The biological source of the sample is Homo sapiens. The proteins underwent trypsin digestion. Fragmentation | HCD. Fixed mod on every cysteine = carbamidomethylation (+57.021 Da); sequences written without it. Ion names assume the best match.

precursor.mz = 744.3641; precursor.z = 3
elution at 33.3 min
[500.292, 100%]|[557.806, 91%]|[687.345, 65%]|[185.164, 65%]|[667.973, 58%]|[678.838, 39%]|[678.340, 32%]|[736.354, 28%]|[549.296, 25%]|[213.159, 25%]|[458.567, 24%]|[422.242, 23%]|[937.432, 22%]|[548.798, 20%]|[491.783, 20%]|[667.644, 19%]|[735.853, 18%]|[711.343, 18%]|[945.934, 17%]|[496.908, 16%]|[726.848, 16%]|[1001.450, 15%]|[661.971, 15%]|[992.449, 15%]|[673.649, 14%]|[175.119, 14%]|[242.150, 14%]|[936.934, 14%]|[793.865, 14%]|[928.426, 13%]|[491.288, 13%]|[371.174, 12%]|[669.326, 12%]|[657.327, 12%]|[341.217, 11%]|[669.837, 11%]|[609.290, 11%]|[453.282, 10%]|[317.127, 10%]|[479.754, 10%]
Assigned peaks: 175.12 = y1 +R; 422.24 = y8(2+); 500.29 = y9(2+) +R; 557.81 = y10(2+) +D; 687.35 = y13(2+) +GSD; 945.93 = y18(2+); 673.65 = y19(3+) +Q; 711.34 = y20(3+) +L; 213.16 = b2 +VL; 341.22 = b3 +Q; 491.29 = y9-H2O(2+); 491.78 = y9-NH3(2+); 548.80 = y10-H2O(2+); 549.30 = y10-NH3(2+); 678.34 = y13-H2O(2+); 678.84 = y13-NH3(2+); 735.85 = y14-H2O(2+); 793.87 = y15-NH3(2+); 936.93 = y18-H2O(2+); 937.43 = y18-NH3(2+); 1001.45 = y19-NH3(2+); 185.16 = a2; 242.15 = internal LQ; 317.13 = internal QGM; 736.35 = y14-H2O(2+) M+1
Putative peptide: VLQGMVDDGSDDRPAGTRSVR
Estimated confidence: strong, 90%
Next best: none close
Elemental formula: C89H151N31O34S
Error: -2.5 ppm
Matched intensity: 74%
From protein: PDZ and LIM domain protein 3 (PDLIM3, Q53GG5)
Position in protein: 255-275
Observed mass: 2230.070 Da